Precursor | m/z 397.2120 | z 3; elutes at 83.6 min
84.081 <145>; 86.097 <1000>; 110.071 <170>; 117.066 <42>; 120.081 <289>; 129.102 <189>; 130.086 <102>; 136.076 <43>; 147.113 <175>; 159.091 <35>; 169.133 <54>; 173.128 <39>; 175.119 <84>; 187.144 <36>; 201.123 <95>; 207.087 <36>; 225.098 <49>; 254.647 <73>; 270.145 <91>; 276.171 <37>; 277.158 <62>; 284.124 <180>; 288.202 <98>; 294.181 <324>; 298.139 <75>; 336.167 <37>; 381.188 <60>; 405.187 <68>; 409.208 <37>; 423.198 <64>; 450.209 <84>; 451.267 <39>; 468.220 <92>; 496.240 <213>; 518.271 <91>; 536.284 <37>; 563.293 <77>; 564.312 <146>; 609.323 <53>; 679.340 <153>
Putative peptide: (+57.02)-SVHSLISDFK
Match confidence: low
Alternatives: SVH(+57.02)SLISDFK [very low]
Precursor neutral mass: 1188.614 Da
Fragment assignments under the best match: 147.113 y1; 294.181 y2; 409.208 y3; 496.240 y4; 609.323 y5; 381.188 b3; 468.220 b4; 129.102 y1-18; 130.086 y1-17; 276.171 y2-18; 450.209 b4-18; 563.293 b5-18; 117.066 a1; 173.128 SL-28 internal; 201.123 SL internal; 207.087 HS-18 internal; 225.098 HS internal; 451.267 HSLI internal; 84.081 imm K-17; 86.097 imm L/I; 110.071 imm H; 120.081 imm F

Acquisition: Species: Mus musculus. Recorded for this sample: genotype: wild type. The protease used was trypsin. The peptide ions were fragmented by HCD; the mass spectrometer was Q Exactive Plus.